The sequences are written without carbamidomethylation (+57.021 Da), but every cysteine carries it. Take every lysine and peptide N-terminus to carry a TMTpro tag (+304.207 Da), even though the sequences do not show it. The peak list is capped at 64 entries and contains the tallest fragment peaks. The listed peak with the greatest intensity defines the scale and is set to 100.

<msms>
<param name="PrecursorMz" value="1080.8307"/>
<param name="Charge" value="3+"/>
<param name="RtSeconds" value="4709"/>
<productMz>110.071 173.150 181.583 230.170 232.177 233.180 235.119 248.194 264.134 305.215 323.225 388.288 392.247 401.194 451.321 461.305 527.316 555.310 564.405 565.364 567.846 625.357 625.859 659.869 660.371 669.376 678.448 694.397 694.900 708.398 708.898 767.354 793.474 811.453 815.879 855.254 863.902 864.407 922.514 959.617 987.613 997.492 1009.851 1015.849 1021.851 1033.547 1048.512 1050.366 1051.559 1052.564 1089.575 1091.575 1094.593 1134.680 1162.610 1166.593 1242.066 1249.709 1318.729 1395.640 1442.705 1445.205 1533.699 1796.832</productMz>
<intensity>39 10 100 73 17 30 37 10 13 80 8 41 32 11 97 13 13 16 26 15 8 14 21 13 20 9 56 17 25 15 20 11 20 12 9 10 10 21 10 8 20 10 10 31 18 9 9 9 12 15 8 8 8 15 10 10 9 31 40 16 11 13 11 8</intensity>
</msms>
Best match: SYKFDS(ph)PPHS(ph)CDEEDNIK [secure, 99%]
Theoretical neutral mass: 3239.4705 Da
Precursor mass error: -0.1 ppm
Matched intensity: 51%
Taxon: Plasmodium falciparum
Residues whose order the peaks leave open: S6-C11
Assigned peaks: 110.071 [imm. H]; 305.215 [tag ion]; 392.247 [b1]; 451.321 [y1]; 527.316 [a2]; 555.310 [b2]; 564.405 [y2]; 567.846 [b4++]; 625.357 [b5++]; 625.859 [b5++ M+1]; 659.869 [b6-H3PO4++]; 660.371 [b6-H3PO4++ M+1]; 678.448 [y3]; 708.398 [b7-H3PO4++]; 708.898 [b7-H3PO4++ M+1]; 793.474 [y4]; 863.902 [y12-H3PO4++]; 922.514 [y5]; 959.617 [a3]; 987.613 [b3]; 1033.547 [y6-H2O]; 1051.559 [y6]; 1052.564 [y6 M+1]; 1134.680 [b4]; 1166.593 [y7]; 1249.709 [b5]; 1318.729 [b6-H3PO4]; 1395.640 [y9-H3PO4]

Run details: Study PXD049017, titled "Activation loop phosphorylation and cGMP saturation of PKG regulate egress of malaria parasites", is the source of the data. Derived from Plasmodium falciparum 3D7. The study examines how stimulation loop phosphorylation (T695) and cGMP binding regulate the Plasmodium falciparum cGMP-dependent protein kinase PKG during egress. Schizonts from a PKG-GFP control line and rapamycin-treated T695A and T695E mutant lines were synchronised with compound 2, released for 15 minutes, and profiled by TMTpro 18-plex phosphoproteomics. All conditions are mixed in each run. Recorded for this sample: strain: 3D7; material: schizonts; treatment: compound 2 for 2 h then washout for 15 min; extract: phosphopeptides (SMOAC TiO2 and Fe-NTA), high pH reversed-phase fraction; tmt mix: PKG-GFP control, pkg T695A and pkg T695E lines (rapamycin treated), 3 biological x 2 technical replicates; fraction: 4. Cleavage enzyme: trypsin. Tandem mass spectra were obtained on Orbitrap Eclipse by means of HCD fragmentation.